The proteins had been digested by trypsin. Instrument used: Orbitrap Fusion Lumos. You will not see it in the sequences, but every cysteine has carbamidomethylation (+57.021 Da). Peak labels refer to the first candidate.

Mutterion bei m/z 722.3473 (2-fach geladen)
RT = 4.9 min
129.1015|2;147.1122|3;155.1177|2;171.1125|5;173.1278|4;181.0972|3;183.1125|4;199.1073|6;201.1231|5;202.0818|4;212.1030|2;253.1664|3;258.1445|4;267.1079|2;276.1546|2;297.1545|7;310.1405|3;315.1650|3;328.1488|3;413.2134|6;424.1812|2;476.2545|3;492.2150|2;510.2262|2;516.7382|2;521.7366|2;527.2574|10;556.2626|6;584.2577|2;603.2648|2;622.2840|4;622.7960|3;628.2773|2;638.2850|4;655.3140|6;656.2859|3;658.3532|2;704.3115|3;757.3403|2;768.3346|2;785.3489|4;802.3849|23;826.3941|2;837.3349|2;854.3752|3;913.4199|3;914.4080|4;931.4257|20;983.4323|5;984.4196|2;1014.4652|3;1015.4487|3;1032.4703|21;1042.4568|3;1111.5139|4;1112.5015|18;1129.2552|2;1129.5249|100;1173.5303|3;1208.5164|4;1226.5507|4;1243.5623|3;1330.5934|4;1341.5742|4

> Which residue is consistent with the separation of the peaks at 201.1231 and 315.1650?
Between the peaks lies a gap of 114.0419, matching asparagine (N), for which the residue mass is 114.0429.

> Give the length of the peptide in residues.
The peptide is 12 residues long.

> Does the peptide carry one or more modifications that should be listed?
No.

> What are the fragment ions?
147.1122 y1 | 276.1546 y2 | 413.2134 y3 | 527.2574 y4 | 655.3140 y5 | 802.3849 y6 | 931.4257 y7 | 1032.4703 y8 | 516.7382 y8++ | 1129.5249 y9 | 1243.5623 y10 | 622.2840 y10++ | 1330.5934 y11 | 201.1231 b2 | 315.1650 b3 | 129.1015 y1-H2O | 258.1445 y2-H2O | 510.2262 y4-NH3 | 638.2850 y5-NH3 | 785.3489 y6-NH3 | 913.4199 y7-H2O | 914.4080 y7-NH3 | 1015.4487 y8-NH3 | 1111.5139 y9-H2O | 1112.5015 y9-NH3 | 556.2626 y9-H2O++ | 1226.5507 y10-NH3 | 183.1125 b2-H2O | 297.1545 b3-H2O | 173.1278 a2 | 171.1125 int PT-CO | 181.0972 int PT-H2O | 199.1073 int PT | 202.0818 int SN | 212.1030 int NP | 267.1079 int HE | 310.1405 int PTE-H2O | 328.1488 int PTE

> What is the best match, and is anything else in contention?
- ISNPTEFQNHEK (prob. 99%)

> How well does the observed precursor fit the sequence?
The error is +0.7 ppm relative to the theoretical m/z of 722.3468.

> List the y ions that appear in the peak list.
y1, y2, y3, y4, y5, y6, y7, y8, y9, y10 and y11.

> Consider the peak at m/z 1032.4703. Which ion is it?
The ion at m/z 1032.4703 is y8, corresponding to the last 8 residues (TEFQNHEK), charge 1+.